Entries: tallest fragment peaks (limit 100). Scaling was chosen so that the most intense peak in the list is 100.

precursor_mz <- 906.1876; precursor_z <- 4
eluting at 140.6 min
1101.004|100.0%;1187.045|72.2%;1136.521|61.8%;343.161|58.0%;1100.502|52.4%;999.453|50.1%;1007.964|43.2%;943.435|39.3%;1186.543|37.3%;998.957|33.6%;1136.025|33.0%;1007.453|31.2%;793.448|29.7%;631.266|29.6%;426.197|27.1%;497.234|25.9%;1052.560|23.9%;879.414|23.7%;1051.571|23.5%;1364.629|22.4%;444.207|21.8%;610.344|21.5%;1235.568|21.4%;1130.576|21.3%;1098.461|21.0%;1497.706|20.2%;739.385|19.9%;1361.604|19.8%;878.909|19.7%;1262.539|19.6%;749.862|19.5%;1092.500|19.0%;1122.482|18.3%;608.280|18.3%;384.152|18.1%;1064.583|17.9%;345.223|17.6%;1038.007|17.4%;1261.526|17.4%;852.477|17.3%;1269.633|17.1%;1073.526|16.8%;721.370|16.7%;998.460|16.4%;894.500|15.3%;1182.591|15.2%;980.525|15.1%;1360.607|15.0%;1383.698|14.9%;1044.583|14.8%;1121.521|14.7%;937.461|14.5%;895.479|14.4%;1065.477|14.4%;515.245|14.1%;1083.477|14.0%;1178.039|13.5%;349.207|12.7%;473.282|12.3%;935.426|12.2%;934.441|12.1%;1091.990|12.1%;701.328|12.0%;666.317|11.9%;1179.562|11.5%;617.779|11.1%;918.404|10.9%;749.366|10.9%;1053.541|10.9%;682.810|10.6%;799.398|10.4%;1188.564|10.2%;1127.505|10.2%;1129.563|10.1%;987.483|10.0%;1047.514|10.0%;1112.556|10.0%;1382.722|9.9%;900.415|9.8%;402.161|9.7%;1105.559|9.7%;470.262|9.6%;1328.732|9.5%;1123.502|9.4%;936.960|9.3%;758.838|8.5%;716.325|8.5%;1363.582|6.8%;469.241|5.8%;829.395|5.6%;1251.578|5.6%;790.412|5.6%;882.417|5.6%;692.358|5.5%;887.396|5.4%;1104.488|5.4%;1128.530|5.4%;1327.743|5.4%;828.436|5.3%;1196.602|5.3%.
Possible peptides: {"(+42.01)-LPAPSSGQKNDITAWQEC(+57.02)VNNSMAQLEHQAVR": "very strong, 98%"}
Mass error: +3.1 ppm
Bond coverage: 17 of 31
From protein: Pre-mRNA-splicing factor SPF27 (BCAS2, O75934)
Residues: 89-120
Neutral mass: 3620.721 Da
Peak labels: 345.223: y3, 473.282: y4, 610.344: y5, 739.385: y6, 852.477: y7, 980.525: y8, 1051.571: y9, 1182.591: y10, 1269.633: y11, 1383.698: y12, 1497.706: y13, 749.366: y13(2+), 878.909: y15(2+), 943.435: y16(2+), 1007.453: y17(2+), 1100.502: y18(2+), 1136.025: y19(2+), 1186.543: y20(2+), 721.370: y6-H2O, 934.441: y16-H2O(2+), 998.460: y17-H2O(2+), 998.957: y17-NH3(2+), 1091.990: y18-NH3(2+), 1127.505: y19-NH3(2+), 1178.039: y20-NH3(2+), 343.161: NDI internal, 444.207: NDIT internal, 497.234: PAPSSG internal, 749.862: y13(2+) 13C, 879.414: y15(2+) 13C, 999.453: y17-NH3(2+) 13C, 1092.500: y18-NH3(2+) 13C, 1101.004: y18(2+) 13C, 1136.521: y19(2+) 13C, 1187.045: y20(2+) 13C

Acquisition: Organism: Homo sapiens. Conditions of this sample: material: colon mucosal biopsy (sigmoid colon); clinical group: healthy; treatment: snap frozen; time: 0 min before stabilization; method: label-free nanoLC-MS/MS, Q Exactive Plus, positive HCD. Fragmentation mode: HCD.